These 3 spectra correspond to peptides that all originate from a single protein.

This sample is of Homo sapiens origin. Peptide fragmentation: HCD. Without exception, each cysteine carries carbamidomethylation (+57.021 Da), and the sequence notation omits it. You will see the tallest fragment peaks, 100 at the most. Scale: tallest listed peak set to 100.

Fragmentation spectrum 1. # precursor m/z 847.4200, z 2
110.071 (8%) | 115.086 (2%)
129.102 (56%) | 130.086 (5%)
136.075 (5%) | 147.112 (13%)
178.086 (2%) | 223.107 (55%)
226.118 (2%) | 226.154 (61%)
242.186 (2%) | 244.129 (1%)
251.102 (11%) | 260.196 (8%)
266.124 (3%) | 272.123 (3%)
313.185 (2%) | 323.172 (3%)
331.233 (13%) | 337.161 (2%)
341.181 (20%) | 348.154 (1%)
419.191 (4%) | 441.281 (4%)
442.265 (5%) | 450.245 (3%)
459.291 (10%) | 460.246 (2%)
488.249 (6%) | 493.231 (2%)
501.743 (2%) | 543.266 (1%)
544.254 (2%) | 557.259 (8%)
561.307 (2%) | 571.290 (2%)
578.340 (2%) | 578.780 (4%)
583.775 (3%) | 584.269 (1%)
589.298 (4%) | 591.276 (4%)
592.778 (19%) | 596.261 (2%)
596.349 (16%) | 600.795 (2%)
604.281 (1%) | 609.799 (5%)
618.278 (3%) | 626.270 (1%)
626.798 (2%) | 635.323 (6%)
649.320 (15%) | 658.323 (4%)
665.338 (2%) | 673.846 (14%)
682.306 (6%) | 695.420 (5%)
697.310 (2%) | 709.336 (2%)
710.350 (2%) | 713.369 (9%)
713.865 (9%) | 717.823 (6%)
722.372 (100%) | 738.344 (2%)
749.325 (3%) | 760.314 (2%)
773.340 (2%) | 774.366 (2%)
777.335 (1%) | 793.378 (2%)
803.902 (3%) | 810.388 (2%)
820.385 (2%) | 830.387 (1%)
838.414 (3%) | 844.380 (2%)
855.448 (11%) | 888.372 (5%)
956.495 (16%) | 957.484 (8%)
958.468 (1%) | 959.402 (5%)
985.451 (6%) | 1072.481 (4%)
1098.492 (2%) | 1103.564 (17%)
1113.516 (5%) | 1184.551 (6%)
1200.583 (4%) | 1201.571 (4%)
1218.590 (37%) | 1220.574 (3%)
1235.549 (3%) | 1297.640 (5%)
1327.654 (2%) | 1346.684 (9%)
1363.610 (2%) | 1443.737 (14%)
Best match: SYPKDFTCVHQALK (firm, 99%)
Ions assigned: 147.11 = y1+ | 260.20 = y2+ | 331.23 = y3+ | 459.29 = y4+ | 596.35 = y5+ | 695.42 = y6+ | 855.45 = y7+ | 956.50 = y8+ | 1103.56 = y9+ | 1218.59 = y10+ | 609.80 = y10++ | 1346.68 = y11+ | 673.85 = y11++ | 1443.74 = y12+ | 722.37 = y12++ | 803.90 = y13++ | 251.10 = b2+ | 348.15 = b3+ | 591.28 = b5+ | 738.34 = b6+ | 1098.49 = b9+ | 1235.55 = b10+ | 618.28 = b10++ | 1363.61 = b11+ | 682.31 = b11++ | 717.82 = b12++ | 774.37 = b13++ | 129.10 = y1-H2O+ | 130.09 = y1-NH3+ | 242.19 = y2-H2O+ | 441.28 = y4-H2O+ | 442.27 = y4-NH3+ | 1200.58 = y10-H2O+ | 1201.57 = y10-NH3+ | 600.80 = y10-H2O++ | 665.34 = y11-NH3++ | 713.37 = y12-H2O++ | 713.87 = y12-NH3++ | 223.11 = a2+ | 710.35 = a6+ | 838.41 = parent-H2O++ | 226.15 = PK internal | 244.13 = KD internal | 266.12 = HQ internal | 313.19 = QAL internal | 337.16 = HQA internal | 341.18 = PKD internal | 450.25 = HQAL internal | 488.25 = PKDF internal | 589.30 = PKDFT internal | 749.33 = PKDFTC internal | 110.07 = imm. H | 136.08 = imm. Y

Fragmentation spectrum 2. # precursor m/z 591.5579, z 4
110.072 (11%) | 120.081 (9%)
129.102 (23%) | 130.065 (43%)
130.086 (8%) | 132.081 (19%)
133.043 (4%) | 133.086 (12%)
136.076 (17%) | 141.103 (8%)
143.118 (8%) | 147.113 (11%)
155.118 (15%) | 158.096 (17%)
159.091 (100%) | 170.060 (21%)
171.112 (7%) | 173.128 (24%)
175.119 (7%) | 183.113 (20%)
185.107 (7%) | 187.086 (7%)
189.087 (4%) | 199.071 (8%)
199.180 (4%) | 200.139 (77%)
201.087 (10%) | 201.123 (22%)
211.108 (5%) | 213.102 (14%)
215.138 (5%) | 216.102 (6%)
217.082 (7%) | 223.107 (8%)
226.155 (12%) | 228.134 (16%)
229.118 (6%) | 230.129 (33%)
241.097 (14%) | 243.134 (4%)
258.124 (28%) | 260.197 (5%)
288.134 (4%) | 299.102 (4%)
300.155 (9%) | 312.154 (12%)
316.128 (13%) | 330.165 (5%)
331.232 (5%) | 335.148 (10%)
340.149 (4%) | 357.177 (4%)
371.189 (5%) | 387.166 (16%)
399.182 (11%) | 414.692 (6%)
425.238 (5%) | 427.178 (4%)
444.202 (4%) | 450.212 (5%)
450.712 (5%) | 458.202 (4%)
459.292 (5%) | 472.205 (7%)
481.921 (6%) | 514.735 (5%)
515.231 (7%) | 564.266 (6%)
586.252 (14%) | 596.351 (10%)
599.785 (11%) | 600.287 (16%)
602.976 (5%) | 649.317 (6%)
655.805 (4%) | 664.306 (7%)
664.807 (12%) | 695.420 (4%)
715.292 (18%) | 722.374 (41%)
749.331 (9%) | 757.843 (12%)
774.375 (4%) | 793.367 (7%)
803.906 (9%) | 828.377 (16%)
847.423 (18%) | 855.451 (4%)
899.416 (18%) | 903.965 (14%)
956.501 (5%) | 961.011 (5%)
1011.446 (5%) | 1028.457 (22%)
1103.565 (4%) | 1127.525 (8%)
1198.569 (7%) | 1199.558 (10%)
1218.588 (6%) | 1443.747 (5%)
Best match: NLESILSYPKDFTCVHQALK (firm, 99%)
Ions assigned: 147.11 = y1+ | 260.20 = y2+ | 331.23 = y3+ | 459.29 = y4+ | 596.35 = y5+ | 695.42 = y6+ | 855.45 = y7+ | 956.50 = y8+ | 1103.57 = y9+ | 1218.59 = y10+ | 1443.75 = y12+ | 722.37 = y12++ | 481.92 = y12+++ | 803.91 = y13++ | 847.42 = y14++ | 903.97 = y15++ | 602.98 = y15+++ | 228.13 = b2+ | 357.18 = b3+ | 129.10 = y1-H2O+ | 130.09 = y1-NH3+ | 211.11 = b2-NH3+ | 340.15 = b3-NH3+ | 427.18 = b4-NH3+ | 200.14 = a2+ | 312.15 = LES-H2O internal | 330.17 = LES internal | 749.33 = PKDFTC internal | 110.07 = imm. H | 120.08 = imm. F | 133.04 = imm. C(cam) | 136.08 = imm. Y
Likely co-fragmented peptide: WAWEAVEALENHCR (3+), giving 175.12 = y1+ | 258.12 = b2+ | 335.15 = y2+ | 444.20 = b3+ | 472.21 = y3+ | 586.25 = y4+ | 715.29 = y5+ | 828.38 = y6+ | 899.42 = y7+ | 1028.46 = y8+ | 1127.53 = y9+ | 1198.57 = y10+

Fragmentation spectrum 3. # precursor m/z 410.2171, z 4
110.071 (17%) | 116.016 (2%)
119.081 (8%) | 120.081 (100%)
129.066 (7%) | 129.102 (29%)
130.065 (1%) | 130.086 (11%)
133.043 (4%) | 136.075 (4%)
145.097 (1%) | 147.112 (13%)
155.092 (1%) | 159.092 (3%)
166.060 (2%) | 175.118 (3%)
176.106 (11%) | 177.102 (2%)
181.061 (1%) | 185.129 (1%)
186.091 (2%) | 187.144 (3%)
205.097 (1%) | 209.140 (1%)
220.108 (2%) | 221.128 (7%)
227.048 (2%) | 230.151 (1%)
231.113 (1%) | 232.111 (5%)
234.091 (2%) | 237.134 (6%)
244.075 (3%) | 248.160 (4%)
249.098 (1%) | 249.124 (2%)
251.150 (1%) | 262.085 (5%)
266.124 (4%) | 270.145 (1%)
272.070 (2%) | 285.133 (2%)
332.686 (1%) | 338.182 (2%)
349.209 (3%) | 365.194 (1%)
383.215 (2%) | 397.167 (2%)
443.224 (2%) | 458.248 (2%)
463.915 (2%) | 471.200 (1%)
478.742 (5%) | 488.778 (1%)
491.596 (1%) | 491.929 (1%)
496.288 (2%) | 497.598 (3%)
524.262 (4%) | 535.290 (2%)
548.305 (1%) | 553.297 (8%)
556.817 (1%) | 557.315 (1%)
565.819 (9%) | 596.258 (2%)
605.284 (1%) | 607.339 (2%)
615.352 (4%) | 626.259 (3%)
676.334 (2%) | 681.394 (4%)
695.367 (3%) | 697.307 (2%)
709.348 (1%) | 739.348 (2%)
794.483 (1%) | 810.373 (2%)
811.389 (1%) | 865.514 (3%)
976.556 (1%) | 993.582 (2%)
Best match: FTCVHQALKGFTTK (firm, 99%)
Ions assigned: 147.11 = y1+ | 248.16 = y2+ | 349.21 = y3+ | 553.30 = y5+ | 681.39 = y6+ | 794.48 = y7+ | 865.51 = y8+ | 993.58 = y9+ | 565.82 = y10++ | 615.35 = y11++ | 695.37 = y12++ | 463.92 = y12+++ | 497.60 = y13+++ | 249.12 = b2+ | 129.10 = y1-H2O+ | 130.09 = y1-NH3+ | 230.15 = y2-H2O+ | 535.29 = y5-H2O+ | 332.69 = y6-NH3++ | 976.56 = y9-NH3+ | 488.78 = y9-NH3++ | 556.82 = y10-H2O++ | 231.11 = b2-H2O+ | 221.13 = a2+ | 177.10 = GF-CO internal | 185.13 = AL internal | 205.10 = GF internal | 209.14 = VH-CO internal | 234.09 = TC-CO internal | 237.13 = VH internal | 244.08 = TC-H2O internal | 262.09 = TC internal | 266.12 = HQ internal | 365.19 = VHQ internal | 397.17 = CVH internal | 110.07 = imm. H | 120.08 = imm. F | 133.04 = imm. C(cam) | 557.32 = y10-H2O++ 13C

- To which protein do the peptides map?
  Plasma protease C1 inhibitor (SERPING1, P05155).

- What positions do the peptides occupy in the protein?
  NLESILSYPKDFTCVHQALK (192-211), SYPKDFTCVHQALK (198-211), FTCVHQALKGFTTK (203-216).

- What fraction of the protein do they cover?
  Coverage: 25 of 500 residues, 5%.